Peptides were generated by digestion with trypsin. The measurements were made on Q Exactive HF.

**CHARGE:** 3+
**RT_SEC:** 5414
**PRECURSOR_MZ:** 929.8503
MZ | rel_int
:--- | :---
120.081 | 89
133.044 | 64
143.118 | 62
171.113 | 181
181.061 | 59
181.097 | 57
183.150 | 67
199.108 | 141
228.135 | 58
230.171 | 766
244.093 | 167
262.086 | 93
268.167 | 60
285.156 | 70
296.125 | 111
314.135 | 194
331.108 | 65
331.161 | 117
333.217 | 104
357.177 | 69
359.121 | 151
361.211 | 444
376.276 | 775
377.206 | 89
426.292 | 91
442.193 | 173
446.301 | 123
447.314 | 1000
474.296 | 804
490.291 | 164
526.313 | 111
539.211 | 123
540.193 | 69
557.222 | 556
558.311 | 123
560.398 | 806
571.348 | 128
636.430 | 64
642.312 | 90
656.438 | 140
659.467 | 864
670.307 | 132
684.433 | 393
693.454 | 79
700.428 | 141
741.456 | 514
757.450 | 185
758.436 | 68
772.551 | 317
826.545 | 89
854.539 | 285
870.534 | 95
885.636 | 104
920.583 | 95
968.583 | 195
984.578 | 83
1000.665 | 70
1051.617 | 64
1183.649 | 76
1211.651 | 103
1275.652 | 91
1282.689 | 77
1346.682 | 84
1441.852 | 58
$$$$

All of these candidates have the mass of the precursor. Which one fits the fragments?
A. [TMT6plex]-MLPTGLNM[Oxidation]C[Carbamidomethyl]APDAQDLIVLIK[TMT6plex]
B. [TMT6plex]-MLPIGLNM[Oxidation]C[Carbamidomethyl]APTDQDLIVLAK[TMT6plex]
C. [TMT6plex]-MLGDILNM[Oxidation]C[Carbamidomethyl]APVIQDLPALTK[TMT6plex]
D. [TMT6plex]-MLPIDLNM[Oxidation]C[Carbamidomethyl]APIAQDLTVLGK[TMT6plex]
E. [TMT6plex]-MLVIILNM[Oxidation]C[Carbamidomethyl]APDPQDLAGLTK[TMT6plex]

Option B: [TMT6plex]-MLPIGLNM[Oxidation]C[Carbamidomethyl]APTDQDLIVLAK[TMT6plex].

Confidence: very high
Peak labels: 376.276 y1 +K[TMT6plex] | 447.314 y2 +A | 560.398 y3 +L | 659.467 y4 +V | 772.551 y5 +I | 885.636 y6 +L | 1000.665 y7 +D | 1441.852 y11 | 361.211 b1 +[TMT6plex]-M | 474.296 b2 +L | 571.348 b3 +P | 684.433 b4 +I | 741.456 b5 +G | 854.539 b6 +L | 968.583 b7 +N | 1275.652 b9 +M[Oxidation]C[Carbamidomethyl] | 1346.682 b10 +A | 1051.617 b8-64 | 1211.651 b9-64 | 1282.689 b10-64 | 333.217 a1 | 446.301 a2 | 656.438 a4 | 826.545 a6 | 143.118 int(IG-28) | 171.113 int(IG) | 181.097 int(PT-18) | 199.108 int(PT) | 228.135 int(LN) | 244.093 int(DQ) | 262.086 int(NM[Oxidation]) | 268.167 int(PIG) | 285.156 int(GLN) | 296.125 int(PTD-18) | 314.135 int(PTD) | 357.177 int(QDL) | 359.121 int(DQD) | 442.193 int(PTDQ) | 557.222 int(PTDQD) | 670.307 int(PTDQDL) | 133.044 immonium C(cam) | 230.171 intact tag